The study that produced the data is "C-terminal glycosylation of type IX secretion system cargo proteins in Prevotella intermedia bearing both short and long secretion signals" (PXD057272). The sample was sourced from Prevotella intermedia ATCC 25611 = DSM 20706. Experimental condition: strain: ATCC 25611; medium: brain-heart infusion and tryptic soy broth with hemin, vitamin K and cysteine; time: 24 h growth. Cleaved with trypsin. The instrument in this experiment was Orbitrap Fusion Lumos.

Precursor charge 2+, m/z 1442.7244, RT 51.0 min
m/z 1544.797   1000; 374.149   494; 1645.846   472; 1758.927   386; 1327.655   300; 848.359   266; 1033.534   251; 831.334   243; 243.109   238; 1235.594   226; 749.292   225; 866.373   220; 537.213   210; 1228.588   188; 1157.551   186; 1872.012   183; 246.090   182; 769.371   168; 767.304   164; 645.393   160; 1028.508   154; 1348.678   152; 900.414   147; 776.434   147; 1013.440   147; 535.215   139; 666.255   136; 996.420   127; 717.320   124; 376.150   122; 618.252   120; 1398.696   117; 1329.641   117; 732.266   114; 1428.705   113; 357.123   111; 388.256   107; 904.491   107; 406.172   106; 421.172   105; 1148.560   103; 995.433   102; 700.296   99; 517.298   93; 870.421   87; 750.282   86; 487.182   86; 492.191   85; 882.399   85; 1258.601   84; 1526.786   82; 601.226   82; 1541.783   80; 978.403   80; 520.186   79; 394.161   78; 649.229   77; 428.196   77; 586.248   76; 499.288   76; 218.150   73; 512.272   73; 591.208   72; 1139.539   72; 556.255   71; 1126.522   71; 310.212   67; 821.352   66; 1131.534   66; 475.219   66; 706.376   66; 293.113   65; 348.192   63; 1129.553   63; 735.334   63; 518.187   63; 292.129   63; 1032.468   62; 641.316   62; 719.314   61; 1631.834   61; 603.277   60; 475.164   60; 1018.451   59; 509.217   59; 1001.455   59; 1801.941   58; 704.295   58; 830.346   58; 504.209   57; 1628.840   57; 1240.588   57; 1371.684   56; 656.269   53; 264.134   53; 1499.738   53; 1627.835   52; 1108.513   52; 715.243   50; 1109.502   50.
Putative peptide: MNQYETVFILTPVLSDEQMKEAVAK 0.99
PTMs: none | Calculated monoisotopic mass: 2883.4398 Da | Precursor error: -1.9 ppm | Matched intensity: 64% | Bonds covered: 20 of 24 | From protein: Small ribosomal subunit protein bS6 (rpsF, A0A0H5BL28) | Order taken from the database: M1-N2, P12-V13, A22-V23, A24-K25
What each peak is: [(218.150, "y2"), (243.109, "internal NQ"), (246.090, "b2"), (264.134, "internal QY-28"), (292.129, "internal QY"), (293.113, "internal YE"), (310.212, "internal PVL"), (348.192, "internal TVF"), (357.123, "b3-17"), (374.149, "b3"), (376.150, "internal YET-18"), (388.256, "y4"), (394.161, "internal YET"), (406.172, "internal NQY"), (421.172, "internal QYE"), (499.288, "y5-18"), (509.217, "a4"), (512.272, "internal PVLSD"), (517.298, "y5"), (520.186, "b4-17"), (535.215, "internal NQYE"), (537.213, "b4"), (641.316, "internal PVLSDE"), (645.393, "y6"), (649.229, "b5-17"), (666.255, "b5"), (749.292, "b6-18"), (750.282, "b6-17"), (767.304, "b6"), (776.434, "y7"), (848.359, "b7-18"), (866.373, "b7"), (904.491, "y8"), (995.433, "b8-18"), (996.420, "b8-17"), (1013.440, "b8"), (1033.534, "y9"), (1108.513, "b9-18"), (1109.502, "b9-17"), (1126.522, "b9"), (1131.534, "y10-17"), (1148.560, "y10"), (1235.594, "y11"), (1240.588, "b21-17^2"), (1348.678, "y12"), (1526.786, "y14-18"), (1544.797, "y14"), (1627.835, "y15-18"), (1628.840, "y15-18 13C"), (1645.846, "y15"), (1758.927, "y16"), (1872.012, "y17")]